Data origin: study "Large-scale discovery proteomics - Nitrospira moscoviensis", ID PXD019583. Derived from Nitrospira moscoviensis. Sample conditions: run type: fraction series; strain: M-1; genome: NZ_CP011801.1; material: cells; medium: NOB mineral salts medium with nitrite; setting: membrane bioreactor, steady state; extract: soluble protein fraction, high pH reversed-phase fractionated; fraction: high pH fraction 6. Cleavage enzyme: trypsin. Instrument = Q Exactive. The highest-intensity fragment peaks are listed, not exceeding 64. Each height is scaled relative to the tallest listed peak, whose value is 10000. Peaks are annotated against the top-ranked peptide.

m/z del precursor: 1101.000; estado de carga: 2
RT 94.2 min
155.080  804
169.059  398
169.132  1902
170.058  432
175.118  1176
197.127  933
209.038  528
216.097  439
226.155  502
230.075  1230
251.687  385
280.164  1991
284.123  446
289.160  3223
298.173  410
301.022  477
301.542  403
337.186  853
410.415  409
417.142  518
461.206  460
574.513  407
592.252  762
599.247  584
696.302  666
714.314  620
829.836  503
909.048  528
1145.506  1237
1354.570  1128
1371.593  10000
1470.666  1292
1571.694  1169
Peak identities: 1371.593 -> y12, 289.160 -> y2, 280.164 -> internal PVT-H2O, 169.132 -> internal PV-CO, 1470.666 -> y13, 1145.506 -> y10, 230.075 -> b2, 175.118 -> y1, 1571.694 -> y14, 1354.570 -> y12-NH3, 197.127 -> internal PV, 155.080 -> internal GP, 592.252 -> y5, 714.314 -> b7-NH3, 417.142 -> b4-NH3, 461.206 -> y4, 284.123 -> internal PEG, 298.173 -> internal PVT
ID: DNFGPVTVPEGSYFVMGDNR (90%)
Chemical formula: C97H141N25O32S
Theoretical neutral mass: 2199.9895 Da
Explained intensity: 80%
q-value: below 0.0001